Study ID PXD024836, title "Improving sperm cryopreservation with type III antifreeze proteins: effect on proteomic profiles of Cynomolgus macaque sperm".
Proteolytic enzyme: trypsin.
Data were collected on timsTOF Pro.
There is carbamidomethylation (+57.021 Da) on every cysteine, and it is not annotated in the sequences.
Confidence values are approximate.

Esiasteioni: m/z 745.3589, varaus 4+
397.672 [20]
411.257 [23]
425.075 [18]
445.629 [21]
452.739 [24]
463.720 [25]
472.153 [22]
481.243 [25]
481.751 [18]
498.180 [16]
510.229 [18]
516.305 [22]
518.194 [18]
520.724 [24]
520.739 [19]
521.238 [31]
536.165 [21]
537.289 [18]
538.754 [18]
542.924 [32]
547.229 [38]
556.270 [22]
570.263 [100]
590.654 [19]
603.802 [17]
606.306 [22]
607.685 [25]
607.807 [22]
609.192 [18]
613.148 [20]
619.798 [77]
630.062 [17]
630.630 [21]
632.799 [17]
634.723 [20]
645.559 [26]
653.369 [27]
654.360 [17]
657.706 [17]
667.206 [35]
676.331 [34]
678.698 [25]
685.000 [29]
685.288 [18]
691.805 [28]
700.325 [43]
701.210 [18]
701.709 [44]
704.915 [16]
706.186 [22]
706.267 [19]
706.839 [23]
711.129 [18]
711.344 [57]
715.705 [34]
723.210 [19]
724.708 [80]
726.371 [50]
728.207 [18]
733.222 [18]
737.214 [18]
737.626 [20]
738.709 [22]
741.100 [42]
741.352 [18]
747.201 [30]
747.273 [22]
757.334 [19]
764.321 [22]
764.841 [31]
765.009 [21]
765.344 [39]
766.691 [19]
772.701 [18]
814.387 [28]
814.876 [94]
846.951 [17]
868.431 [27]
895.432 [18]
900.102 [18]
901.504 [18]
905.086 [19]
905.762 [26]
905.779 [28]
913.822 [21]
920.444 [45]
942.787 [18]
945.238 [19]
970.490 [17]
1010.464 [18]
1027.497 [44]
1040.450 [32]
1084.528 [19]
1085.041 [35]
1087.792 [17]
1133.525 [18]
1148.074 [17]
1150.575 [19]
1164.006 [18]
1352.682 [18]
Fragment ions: y4 (516.31), y5 (653.37), y7^2+ (452.74), y8^2+ (481.24), y9^2+ (538.75), y10 (1133.53), y12^2+ (700.33), y13^2+ (764.84), y13^3+ (510.23), y14^2+ (814.39), y16^2+ (920.44), y18^2+ (1027.50), y21^2+ (1148.07), y25^3+ (905.09), b5 (547.23), b10 (1040.45), b10^2+ (520.74), b11^2+ (570.26), b12^2+ (619.80), b13^2+ (676.33), y12-NH3^2+ (691.81), b8-H2O^2+ (397.67), p-NH3^4+ (741.10), p-NH3^4+ M+1 (741.35), y13^2+ M+1 (765.34)
Ranking:
1. HQHGSHGALDVVIVEHEGDGNHHLVQ(+0.98)R (confidence 90%)
Elemental formula: C126H192N44O41 | Monoisotopic mass: 2977.4292 Da | Precursor error: -7.6 ppm | Explained intensity: 31% | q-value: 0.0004 | Neutral mass: 2977.406 Da | Order taken from the database: H1-Q2, H3-S5, G7-L9, H16-E17, N21-H22, L24-R27